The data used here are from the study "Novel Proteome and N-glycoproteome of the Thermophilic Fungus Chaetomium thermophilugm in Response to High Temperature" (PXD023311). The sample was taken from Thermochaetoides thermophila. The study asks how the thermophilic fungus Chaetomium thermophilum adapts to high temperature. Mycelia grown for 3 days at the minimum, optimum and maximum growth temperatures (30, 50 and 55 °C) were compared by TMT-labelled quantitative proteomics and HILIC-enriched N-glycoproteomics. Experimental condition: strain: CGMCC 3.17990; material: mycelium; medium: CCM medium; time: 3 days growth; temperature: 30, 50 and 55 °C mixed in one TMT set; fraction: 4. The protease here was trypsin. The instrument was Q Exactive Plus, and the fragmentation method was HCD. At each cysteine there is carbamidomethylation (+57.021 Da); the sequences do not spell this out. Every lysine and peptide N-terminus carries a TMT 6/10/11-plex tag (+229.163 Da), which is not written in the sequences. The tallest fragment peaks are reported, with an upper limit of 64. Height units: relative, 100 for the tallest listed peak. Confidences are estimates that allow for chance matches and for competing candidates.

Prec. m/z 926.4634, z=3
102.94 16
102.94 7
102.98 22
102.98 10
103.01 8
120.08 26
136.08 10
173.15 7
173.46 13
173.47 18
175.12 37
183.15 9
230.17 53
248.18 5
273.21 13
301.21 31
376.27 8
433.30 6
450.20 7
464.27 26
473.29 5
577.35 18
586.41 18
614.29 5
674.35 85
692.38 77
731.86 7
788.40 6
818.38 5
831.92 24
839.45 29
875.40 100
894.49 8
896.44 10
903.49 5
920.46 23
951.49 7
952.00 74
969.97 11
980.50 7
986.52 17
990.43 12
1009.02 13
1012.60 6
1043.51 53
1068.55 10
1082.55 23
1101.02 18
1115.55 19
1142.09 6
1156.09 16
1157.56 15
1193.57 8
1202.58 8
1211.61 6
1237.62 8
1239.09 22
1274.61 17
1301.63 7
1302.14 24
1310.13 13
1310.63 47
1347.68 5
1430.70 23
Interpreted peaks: y(1) +R 175.12; y(4) +FYE 614.29; y(6) +GF 818.38; y(7) +G 875.40; y(8) +D 990.43; y(9) +K 1347.68; y(9)(2+) 674.35; y(10)(2+) +D 731.86; y(11)(2+) +L 788.40; y(12)(2+) +S 831.92; y(13)(2+) +E 896.44; y(14)(2+) +F 969.97; y(15)(2+) +F 1043.51; y(16)(2+) +D 1101.02; y(17)(2+) +L 1157.56; y(18)(2+) +Y 1239.09; b(1) +A 301.21; b(2) +Y 464.27; b(3) +L 577.35; b(4) +D 692.38; b(5) +F 839.45; b(6) +F 986.52; b(7) +E 1115.55; b(8) +S 1202.58; b(10) +LD 1430.70; b(11)(2+) +K 894.49; b(12)(2+) +D 952.00; b(13)(2+) +G 980.50; b(14)(2+) +G 1009.02; b(15)(2+) +F 1082.55; b(16)(2+) +F 1156.09; b(17)(2+) +Y 1237.62; b(18)(2+) +E 1302.14; y(3)-NH3 450.20; a(1) 273.21; precursor-H2O(3+) 920.46; internal DK 473.29; imm(F) 120.08; imm(Y) 136.08; cleaved tag 230.17
Hits:
1. AYLDFFESLDKDGGFFYER: 0.99
Elemental formula: C126[13C]8H187N25[15N]2O37 | Calculated mass: 2776.3790 Da | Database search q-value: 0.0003 | Neutral mass: 2776.368 Da | Stretches of unproven order: none